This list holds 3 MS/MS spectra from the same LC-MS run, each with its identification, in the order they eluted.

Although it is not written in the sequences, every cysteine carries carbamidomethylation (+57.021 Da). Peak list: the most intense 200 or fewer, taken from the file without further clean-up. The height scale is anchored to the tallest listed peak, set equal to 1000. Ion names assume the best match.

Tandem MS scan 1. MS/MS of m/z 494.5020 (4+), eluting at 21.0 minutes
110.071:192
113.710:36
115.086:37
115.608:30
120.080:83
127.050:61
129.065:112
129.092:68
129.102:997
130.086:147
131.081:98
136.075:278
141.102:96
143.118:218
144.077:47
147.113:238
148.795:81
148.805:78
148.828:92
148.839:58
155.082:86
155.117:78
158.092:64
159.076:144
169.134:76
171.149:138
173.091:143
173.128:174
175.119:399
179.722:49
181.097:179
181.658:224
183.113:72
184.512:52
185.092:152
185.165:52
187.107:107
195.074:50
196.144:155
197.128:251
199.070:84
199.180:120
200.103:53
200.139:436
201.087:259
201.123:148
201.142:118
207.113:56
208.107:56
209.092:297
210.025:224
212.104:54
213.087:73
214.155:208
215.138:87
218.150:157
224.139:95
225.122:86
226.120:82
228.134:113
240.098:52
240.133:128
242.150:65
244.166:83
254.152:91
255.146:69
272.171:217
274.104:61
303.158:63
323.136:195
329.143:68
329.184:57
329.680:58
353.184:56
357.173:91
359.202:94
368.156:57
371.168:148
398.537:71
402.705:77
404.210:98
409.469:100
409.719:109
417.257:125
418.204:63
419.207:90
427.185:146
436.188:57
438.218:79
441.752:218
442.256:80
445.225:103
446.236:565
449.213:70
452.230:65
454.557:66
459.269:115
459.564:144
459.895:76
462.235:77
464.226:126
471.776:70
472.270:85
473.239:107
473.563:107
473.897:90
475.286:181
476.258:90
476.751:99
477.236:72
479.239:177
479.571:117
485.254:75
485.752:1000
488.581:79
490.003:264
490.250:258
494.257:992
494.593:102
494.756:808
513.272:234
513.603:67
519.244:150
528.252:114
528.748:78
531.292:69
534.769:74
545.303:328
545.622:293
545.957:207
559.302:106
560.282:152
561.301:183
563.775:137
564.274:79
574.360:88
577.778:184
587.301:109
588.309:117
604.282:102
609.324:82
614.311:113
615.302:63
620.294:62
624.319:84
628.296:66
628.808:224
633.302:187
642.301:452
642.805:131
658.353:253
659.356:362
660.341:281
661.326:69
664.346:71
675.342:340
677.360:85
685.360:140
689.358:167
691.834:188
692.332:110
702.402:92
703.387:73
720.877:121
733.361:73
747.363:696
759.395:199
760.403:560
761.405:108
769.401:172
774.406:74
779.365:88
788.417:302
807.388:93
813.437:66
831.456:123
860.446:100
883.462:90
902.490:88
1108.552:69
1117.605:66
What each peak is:
147.113,y1
218.150,y2
475.286,y4
574.360,y5
831.456,y7
902.490,y8
559.302,y10++
677.360,y12++
720.877,y13++
769.401,y14++
513.272,y14+++
545.622,y15+++
409.469,y15++++
226.120,b2
129.102,y1-H2O
130.086,y1-NH3
200.139,y2-H2O
201.123,y2-NH3
329.184,y3-H2O
813.437,y7-H2O
760.403,y14-H2O++
208.107,b2-H2O
209.092,b2-NH3
323.136,b3-H2O
371.168,b7-H2O++
464.226,b9-H2O++
528.252,b10-H2O++
563.775,b11-H2O++
628.296,b12-H2O++
490.003,parent-H2O++++
490.250,parent-NH3++++
329.143,int. QAE
419.207,int. PPSH
110.071,H immonium
201.142,y2-H2O M+1
409.719,y15++++ M+1
513.603,y14+++ M+1
545.957,y15+++ M+1
564.274,b11-H2O++ M+1
Top candidate: QPDPPSHVSQAEQVKEAK - very strong
Elemental formula: C84H135N25O30
Calculated monoisotopic mass: 1973.9807 Da
Mass error: -0.9 ppm
Precursor neutral mass: 1973.979 Da

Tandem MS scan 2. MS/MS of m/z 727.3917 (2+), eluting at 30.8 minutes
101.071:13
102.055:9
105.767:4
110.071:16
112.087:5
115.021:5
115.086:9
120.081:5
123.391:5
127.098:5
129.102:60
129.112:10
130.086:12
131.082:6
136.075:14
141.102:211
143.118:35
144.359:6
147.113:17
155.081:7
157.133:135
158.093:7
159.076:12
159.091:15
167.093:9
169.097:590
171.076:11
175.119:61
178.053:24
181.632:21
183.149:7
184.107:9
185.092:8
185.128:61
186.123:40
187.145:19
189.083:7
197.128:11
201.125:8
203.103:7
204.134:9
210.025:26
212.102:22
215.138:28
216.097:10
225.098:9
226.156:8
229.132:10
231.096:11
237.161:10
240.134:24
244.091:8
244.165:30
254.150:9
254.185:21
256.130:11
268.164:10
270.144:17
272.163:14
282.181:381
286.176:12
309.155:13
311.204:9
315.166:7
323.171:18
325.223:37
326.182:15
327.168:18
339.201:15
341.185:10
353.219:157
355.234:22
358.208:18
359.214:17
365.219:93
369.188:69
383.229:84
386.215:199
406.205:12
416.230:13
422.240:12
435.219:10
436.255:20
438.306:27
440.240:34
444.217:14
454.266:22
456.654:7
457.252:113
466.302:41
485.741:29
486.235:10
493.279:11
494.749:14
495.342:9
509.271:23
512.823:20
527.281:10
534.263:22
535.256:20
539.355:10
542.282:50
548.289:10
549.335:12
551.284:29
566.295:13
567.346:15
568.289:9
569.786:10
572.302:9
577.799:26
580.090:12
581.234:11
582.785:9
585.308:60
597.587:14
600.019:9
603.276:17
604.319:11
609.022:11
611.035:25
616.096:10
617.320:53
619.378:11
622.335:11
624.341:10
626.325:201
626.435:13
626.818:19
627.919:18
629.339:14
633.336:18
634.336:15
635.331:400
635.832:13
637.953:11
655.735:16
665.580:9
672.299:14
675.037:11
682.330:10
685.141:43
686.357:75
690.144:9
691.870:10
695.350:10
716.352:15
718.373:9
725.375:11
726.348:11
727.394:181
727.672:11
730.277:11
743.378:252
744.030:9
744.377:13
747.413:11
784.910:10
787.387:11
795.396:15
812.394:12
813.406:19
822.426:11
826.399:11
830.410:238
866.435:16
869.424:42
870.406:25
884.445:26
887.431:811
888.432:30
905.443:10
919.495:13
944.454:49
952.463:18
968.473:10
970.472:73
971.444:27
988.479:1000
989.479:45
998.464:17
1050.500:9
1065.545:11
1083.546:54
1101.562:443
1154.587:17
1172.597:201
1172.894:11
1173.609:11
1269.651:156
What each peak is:
175.119,y1
386.215,y3
457.252,y4
585.308,y5
686.357,y6
743.378,y7
830.410,y8
887.431,y9
444.217,y9++
988.479,y10
494.749,y10++
1101.562,y11
551.284,y11++
1172.597,y12
1269.651,y13
635.331,y13++
691.870,y14++
185.128,b2
282.181,b3
353.219,b4
466.302,b5
567.346,b6
158.093,y1-NH3
369.188,y3-NH3
568.289,y5-NH3
725.375,y7-H2O
812.394,y8-H2O
869.424,y9-H2O
870.406,y9-NH3
435.219,y9-H2O++
970.472,y10-H2O
971.444,y10-NH3
485.741,y10-H2O++
486.235,y10-NH3++
1083.546,y11-H2O
542.282,y11-H2O++
1154.587,y12-H2O
577.799,y12-H2O++
626.325,y13-H2O++
626.818,y13-NH3++
549.335,b6-H2O
157.133,a2
254.185,a3
325.223,a4
438.306,a5
539.355,a6
727.394,parent++
131.082,int. TG-CO
141.102,int. PA-CO
159.076,int. TG
169.097,int. PA
184.107,int. PN-CO
187.145,int. LT-CO
197.128,int. LT-H2O
212.102,int. PN
215.138,int. LT
268.164,int. ALT-H2O
286.176,int. ALT
383.229,int. PALT
527.281,int. PALTGS
101.071,Q immonium
112.087,R-NH3 immonium
129.112,R immonium
635.832,y13++ M+1
744.377,y7 M+1
888.432,y9 M+1
989.479,y10 M+1
1173.609,y12 M+1
Top candidate: ALPALTGSGTQAPNR - very strong
Elemental formula: C61H104N20O21
Calculated monoisotopic mass: 1452.7685 Da
Mass error: +0.2 ppm
Precursor neutral mass: 1452.769 Da

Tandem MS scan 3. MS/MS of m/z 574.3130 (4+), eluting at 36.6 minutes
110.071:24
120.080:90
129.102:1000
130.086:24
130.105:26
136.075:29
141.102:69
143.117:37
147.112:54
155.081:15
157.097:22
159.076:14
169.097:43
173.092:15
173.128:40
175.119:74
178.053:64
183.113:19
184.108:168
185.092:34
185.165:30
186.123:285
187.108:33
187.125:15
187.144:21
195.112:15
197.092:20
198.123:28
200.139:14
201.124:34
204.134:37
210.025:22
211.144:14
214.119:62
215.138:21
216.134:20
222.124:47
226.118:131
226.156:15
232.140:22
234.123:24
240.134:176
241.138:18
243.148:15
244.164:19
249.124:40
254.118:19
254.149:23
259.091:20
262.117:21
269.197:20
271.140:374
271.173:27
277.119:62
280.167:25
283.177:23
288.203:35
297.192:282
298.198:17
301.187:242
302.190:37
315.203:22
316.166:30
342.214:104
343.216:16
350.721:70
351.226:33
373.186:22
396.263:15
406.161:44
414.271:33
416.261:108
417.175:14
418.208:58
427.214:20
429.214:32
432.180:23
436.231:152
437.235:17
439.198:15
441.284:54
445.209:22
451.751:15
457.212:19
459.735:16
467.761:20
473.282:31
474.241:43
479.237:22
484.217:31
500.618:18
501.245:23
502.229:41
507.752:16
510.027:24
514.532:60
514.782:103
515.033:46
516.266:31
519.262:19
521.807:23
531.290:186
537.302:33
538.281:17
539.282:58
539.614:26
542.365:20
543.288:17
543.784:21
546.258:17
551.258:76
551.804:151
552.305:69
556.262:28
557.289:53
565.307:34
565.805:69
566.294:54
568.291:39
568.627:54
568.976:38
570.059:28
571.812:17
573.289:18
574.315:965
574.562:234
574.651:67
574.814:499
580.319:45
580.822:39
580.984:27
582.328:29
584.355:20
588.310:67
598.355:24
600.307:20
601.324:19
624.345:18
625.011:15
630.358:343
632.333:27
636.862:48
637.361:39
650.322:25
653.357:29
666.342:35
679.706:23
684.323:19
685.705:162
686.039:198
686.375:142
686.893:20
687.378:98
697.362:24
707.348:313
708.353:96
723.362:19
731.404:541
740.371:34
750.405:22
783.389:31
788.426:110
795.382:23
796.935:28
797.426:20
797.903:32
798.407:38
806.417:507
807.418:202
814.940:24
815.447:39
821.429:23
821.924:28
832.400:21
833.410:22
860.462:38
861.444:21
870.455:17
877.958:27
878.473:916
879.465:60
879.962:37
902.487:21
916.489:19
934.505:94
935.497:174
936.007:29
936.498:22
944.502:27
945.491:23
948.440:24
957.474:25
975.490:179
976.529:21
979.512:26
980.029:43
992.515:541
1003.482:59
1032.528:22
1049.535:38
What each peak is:
147.112,y1
204.134,y2
301.187,y3
414.271,y4
542.365,y5
315.203,y6++
350.721,y7++
902.487,y9
451.751,y9++
516.266,y10++
580.319,y11++
636.862,y12++
500.618,y14+++
814.940,y15++
879.465,y16++
624.345,y17+++
653.357,y18+++
685.705,y19+++
514.532,y19++++
240.134,b2
169.097,b3++
537.302,b5
666.342,b6
795.382,b7
797.903,b14++
833.410,b15++
129.102,y1-H2O
130.086,y1-NH3
186.123,y2-H2O
187.108,y2-NH3
283.177,y3-H2O
396.263,y4-H2O
507.752,y10-NH3++
571.812,y11-NH3++
870.455,y16-H2O++
222.124,b2-H2O
570.059,parent-NH3++++
574.315,parent++++
130.105,y1-H2O M+1
187.125,y2-H2O M+1
241.138,b2 M+1
302.190,y3 M+1
351.226,y7++ M+1
514.782,y19++++ M+1
515.033,y19++++ M+2
574.562,parent++++ M+1
574.814,parent++++ M+2
580.822,y11++ M+1
637.361,y12++ M+1
686.039,y19+++ M+1
686.375,y19+++ M+2
798.407,b14++ M+1
815.447,y15++ M+1
879.962,y16++ M+1
Top candidate: [-17.0265]-QKPSLEEQVIKESDASKIPGK - strong
Elemental formula: C100H168N26O35
Calculated monoisotopic mass: 2293.2165 Da
Mass error: +2.8 ppm
Precursor neutral mass: 2293.223 Da

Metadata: Source organism: Mus musculus. Recorded for this sample: material: keratinocytes; genotype: Cre-inducible TurboID-MAP3K1 transgenic. Digest: trypsin. Instrument and fragmentation method: Orbitrap Eclipse, HCD.